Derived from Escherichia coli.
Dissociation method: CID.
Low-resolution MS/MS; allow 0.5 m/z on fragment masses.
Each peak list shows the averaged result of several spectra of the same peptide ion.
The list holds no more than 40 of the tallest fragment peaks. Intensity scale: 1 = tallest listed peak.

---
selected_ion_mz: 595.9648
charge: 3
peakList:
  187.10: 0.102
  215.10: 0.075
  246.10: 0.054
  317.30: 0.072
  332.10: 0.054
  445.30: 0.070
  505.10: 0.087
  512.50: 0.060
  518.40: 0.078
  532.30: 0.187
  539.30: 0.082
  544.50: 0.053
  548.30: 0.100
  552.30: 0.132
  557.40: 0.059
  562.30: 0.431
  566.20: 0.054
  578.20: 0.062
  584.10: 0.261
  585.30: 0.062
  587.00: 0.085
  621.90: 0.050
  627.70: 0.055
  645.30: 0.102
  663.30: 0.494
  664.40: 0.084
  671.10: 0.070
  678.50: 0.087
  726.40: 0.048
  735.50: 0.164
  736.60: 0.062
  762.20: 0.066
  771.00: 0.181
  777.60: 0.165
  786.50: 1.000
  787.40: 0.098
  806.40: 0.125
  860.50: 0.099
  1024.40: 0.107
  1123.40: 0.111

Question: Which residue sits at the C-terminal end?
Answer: R = arginine.

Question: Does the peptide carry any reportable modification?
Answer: No.

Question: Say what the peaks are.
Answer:
y2 +AR 246.10
y3 +A 317.30
y4 +Q 445.30
y5 +S 532.30
y6 +M 663.30
y10²⁺ 557.40
y11²⁺ +E 621.90
y12²⁺ +I 678.50
y14²⁺ +TD 786.50
b2 +DV 215.10
b9 1024.40
b10 +V 1123.40
b10²⁺ 562.30
b11²⁺ +M 627.70
b13²⁺ +SQ 735.50
b14²⁺ +A 771.00
b15²⁺ +A 806.40
y10-H2O²⁺ 548.30
y14-H2O²⁺ 777.60
b13-H2O²⁺ 726.40
a2 187.10
y6-H2O or a6 645.30
y6 13C 664.40

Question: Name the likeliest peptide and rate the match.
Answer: DVTDIETHLVMSQAAR, probability 99%